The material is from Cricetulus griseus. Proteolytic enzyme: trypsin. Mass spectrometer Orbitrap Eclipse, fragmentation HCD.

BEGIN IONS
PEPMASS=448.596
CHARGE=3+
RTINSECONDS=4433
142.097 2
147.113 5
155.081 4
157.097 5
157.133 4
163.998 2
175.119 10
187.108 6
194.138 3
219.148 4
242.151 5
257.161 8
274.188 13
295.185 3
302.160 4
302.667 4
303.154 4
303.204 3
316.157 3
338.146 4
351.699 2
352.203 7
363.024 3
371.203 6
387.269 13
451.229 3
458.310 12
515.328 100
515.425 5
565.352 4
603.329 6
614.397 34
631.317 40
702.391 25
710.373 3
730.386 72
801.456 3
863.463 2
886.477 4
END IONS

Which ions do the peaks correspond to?
157.097 VG internal, 175.119 y1, 187.108 a2, 194.138 y3^2, 242.151 GAI internal, 257.161 y2-NH3, 274.188 y2, 371.203 b3, 387.269 y3, 451.229 b4-NH3, 458.310 y4, 515.328 y5, 614.397 y6, 631.317 b5, 702.391 a6, 730.386 b6, 886.477 b8

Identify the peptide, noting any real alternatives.
DVRPYVVGAIVR
Reliability: 99%

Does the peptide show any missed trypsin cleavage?
None present.

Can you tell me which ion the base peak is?
It is y5 at m/z 515.328: the last 5 residues (GAIVR), charge 1+.

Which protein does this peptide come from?
Leucine rich repeat containing 47 (A0A8C2M7L6), residues 389 to 400; the same sequence is also encoded elsewhere (other genes: 2).